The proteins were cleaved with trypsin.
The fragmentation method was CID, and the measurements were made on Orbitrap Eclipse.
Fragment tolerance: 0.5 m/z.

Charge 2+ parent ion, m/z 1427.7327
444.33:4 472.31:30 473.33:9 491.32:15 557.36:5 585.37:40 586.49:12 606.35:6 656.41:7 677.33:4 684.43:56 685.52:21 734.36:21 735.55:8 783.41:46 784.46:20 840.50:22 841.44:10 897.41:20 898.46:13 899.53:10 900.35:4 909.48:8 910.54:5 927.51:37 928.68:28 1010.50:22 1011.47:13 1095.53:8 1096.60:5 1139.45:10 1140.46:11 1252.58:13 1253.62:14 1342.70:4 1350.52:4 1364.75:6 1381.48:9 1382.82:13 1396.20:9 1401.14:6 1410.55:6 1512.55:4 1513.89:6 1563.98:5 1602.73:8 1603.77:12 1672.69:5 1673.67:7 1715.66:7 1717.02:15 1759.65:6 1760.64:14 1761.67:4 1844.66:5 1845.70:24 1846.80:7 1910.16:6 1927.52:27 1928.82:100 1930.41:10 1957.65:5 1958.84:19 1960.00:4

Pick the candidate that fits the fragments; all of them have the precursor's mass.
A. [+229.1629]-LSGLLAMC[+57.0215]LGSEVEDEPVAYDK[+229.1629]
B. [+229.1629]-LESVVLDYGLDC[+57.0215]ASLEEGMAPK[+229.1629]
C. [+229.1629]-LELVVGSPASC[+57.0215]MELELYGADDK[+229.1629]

C, [+229.1629]-LELVVGSPASC[+57.0215]MELELYGADDK[+229.1629]. Matching b and y ions: 2 for A, 2 for B and 25 for C.

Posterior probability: 99%
What each peak is: 491.32 y2, 606.35 y3, 677.33 y4, 734.36 y5, 897.41 y6, 1010.50 y7, 1139.45 y8, 1252.58 y9, 1381.48 y10, 1672.69 y12, 1759.65 y13, 472.31 b2, 585.37 b3, 684.43 b4, 783.41 b5, 840.50 b6, 927.51 b7, 1095.53 b9, 1342.70 b11, 1602.73 b13, 1364.75 y10-17, 909.48 b7-18, 444.33 a2, 557.36 a3, 656.41 a4, 473.33 b2 iso1, 586.49 b3 iso1, 685.52 b4 iso1, 735.55 y5 iso1, 784.46 b5 iso1, 841.44 b6 iso1, 898.46 y6 iso1, 928.68 b7 iso1, 1011.47 y7 iso1, 1096.60 b9 iso1, 1673.67 y12 iso1